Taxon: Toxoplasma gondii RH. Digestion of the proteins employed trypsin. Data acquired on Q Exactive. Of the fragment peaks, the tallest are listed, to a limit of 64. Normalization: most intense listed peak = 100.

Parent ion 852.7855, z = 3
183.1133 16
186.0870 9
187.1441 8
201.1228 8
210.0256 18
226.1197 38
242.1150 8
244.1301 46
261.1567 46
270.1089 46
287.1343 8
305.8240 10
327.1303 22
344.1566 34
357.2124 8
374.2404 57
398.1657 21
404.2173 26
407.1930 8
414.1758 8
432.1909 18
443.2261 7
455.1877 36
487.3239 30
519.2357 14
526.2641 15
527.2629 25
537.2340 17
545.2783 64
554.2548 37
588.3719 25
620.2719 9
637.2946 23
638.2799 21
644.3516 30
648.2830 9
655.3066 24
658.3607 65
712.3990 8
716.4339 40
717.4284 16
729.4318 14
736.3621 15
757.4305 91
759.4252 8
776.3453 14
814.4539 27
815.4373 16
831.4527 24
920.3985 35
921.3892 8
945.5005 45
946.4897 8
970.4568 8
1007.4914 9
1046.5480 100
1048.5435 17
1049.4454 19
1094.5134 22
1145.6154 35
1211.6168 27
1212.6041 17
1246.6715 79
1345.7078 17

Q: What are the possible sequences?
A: {"GMDKIIVGPDGQVTVTNDGATILNK": "almost certain, 99%"}

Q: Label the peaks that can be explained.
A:
183.1133 → internal VT-18
186.0870 → internal GQ
201.1228 → internal VT
244.1301 → y2-17
261.1567 → y2
270.1089 → internal GPD
327.1303 → internal GPDG
357.2124 → y3-17
374.2404 → y3
398.1657 → internal PDGQ
414.1758 → b4-18
432.1909 → b4
487.3239 → y4
527.2629 → b5-18
545.2783 → b5
588.3719 → y5
658.3607 → b6
716.4339 → y7
729.4318 → a7
757.4305 → b7
814.4539 → b8
831.4527 → y8
945.5005 → y9
1046.5480 → y10
1145.6154 → y11
1211.6168 → b12
1246.6715 → y12

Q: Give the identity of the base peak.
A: Peak m/z 1046.5480 -> y10: the last 10 residues (TNDGATILNK), charge 1+.

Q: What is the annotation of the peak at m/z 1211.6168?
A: Ion: b12. m/z: 1211.6168. Corresponds to the first 12 residues (GMDKIIVGPDGQ), charge 1+.

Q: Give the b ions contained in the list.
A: b4, b5, b6, b7, b8 and b12.

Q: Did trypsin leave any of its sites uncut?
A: Cleavage was missed after K4, for a total of 1.